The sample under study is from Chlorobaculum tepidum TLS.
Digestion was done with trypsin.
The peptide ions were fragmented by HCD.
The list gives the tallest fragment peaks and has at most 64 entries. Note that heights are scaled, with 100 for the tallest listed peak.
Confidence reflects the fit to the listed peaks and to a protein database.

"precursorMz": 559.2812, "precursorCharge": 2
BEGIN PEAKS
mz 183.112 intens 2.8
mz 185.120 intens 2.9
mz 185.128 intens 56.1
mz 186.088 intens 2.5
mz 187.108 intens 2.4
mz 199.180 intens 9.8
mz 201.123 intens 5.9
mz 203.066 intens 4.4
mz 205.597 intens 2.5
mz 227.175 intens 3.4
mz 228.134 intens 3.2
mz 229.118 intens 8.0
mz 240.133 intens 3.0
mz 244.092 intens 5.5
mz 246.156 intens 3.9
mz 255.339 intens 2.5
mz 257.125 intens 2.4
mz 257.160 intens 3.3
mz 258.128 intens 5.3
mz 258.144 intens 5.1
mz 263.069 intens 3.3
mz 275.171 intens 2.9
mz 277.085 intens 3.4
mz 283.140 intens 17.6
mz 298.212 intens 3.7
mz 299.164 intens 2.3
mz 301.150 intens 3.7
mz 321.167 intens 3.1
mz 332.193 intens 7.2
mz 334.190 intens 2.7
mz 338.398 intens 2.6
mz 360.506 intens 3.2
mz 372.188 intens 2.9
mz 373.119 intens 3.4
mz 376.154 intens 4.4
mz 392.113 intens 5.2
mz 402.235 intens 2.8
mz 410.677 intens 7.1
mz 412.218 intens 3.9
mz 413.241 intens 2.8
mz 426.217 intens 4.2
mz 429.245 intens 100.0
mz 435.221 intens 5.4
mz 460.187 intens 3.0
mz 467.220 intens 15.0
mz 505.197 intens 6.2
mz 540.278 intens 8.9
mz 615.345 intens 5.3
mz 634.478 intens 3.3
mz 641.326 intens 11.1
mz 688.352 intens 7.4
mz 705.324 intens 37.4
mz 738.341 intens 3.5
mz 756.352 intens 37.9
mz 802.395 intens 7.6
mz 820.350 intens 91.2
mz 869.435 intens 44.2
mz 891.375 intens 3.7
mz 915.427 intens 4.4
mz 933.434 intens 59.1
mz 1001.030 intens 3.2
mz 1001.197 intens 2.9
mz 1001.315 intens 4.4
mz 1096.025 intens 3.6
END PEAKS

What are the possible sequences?
ALLDM[+15.9949]EPGQK [99%]

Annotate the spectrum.
185.13 = b2 | 186.09 = internal-GQ | 199.18 = internal-LL-CO | 201.12 = internal-LD-CO | 227.18 = internal-LL | 229.12 = internal-LD | 257.16 = y2-H2O | 258.14 = y2-NH3 | 263.07 = internal-DM[+15.9949] | 275.17 = y2 | 277.09 = internal-M[+15.9949]E | 283.14 = internal-PGQ | 298.21 = b3 | 332.19 = y3 | 376.15 = internal-LDM[+15.9949] | 392.11 = internal-DM[+15.9949]E | 410.68 = y7 2+ | 412.22 = y4-NH3 | 413.24 = b4 | 429.25 = y4 | 435.22 = y8-CH4SO 2+ | 467.22 = y8 2+ | 505.20 = internal-LDM[+15.9949]E | 540.28 = y5-H2O | 641.33 = y6-CH4SO | 705.32 = y6 | 756.35 = y7-CH4SO | 820.35 = y7 | 869.44 = y8-CH4SO | 915.43 = y8-H2O | 933.43 = y8

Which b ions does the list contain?
b2, b3 and b4.